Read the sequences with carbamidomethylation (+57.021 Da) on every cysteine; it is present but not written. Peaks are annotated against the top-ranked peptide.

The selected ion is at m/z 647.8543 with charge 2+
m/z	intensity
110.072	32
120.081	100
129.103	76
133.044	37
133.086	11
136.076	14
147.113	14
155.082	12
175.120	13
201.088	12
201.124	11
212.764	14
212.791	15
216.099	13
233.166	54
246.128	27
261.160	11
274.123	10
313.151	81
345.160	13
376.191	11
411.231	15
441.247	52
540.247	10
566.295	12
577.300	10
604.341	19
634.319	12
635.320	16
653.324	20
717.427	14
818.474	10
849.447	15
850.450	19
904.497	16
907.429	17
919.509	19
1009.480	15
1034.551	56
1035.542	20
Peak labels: 175.120 [y1 +R]; 604.341 [y5]; 717.427 [y6 +L]; 818.474 [y7 +T]; 1034.551 [y9 +DT]; 261.160 [b2 +FI]; 376.191 [b3 +D]; 233.166 [a2]; 120.081 [F immonium]
Interpretation: FIDTTLTITNR [very high]
Chemical formula: C57H95N15O19
Explained intensity: 30%
Bond coverage: 6 of 10
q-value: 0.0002
Protein: Mitochondrial import inner membrane translocase subunit (timm8b, B3DGI9)
Observed mass: 1293.694 Da
Order not shown by the fragments: F1-I2, T7-N10

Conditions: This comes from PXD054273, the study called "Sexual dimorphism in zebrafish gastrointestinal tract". Material from Danio rerio was analysed. Recorded for this sample: material: gastrointestinal tract. The sample was digested using trypsin. Spectra were recorded on Q Exactive HF using HCD fragmentation.